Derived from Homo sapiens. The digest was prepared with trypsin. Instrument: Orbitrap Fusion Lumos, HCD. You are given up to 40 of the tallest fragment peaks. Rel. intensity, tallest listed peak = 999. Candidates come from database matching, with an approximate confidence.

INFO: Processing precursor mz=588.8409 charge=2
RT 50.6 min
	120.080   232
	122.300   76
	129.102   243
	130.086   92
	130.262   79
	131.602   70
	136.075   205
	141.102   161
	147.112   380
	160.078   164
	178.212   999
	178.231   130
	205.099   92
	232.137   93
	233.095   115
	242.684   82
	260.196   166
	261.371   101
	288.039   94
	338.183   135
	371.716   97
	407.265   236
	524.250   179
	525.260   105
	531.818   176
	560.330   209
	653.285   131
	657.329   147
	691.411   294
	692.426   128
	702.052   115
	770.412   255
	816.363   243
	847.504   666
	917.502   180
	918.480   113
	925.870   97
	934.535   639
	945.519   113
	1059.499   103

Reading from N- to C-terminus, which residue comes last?
That is lysine (K).

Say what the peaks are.
  147.112 y1 +K
  260.196 y2 +I
  407.265 y3 +F
  691.411 y6 +GNI
  847.504 y8 +GV
  934.535 y9 +S
  657.329 b6
  770.412 b7 +I
  129.102 y1-H2O
  130.086 y1-NH3
  120.080 F immonium

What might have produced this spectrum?
K[+114.0429]SGVGNIFIK
Probability: 0.99

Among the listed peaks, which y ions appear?
y1, y2, y3, y6, y8 and y9.

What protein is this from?
Polyadenylate-binding protein 1 (PABPC1, P11940), residues 95 to 104 (not unique: other genes encoding it, 2).

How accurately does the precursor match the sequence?
Theoretical m/z = 588.8404, thus error = +0.8 ppm.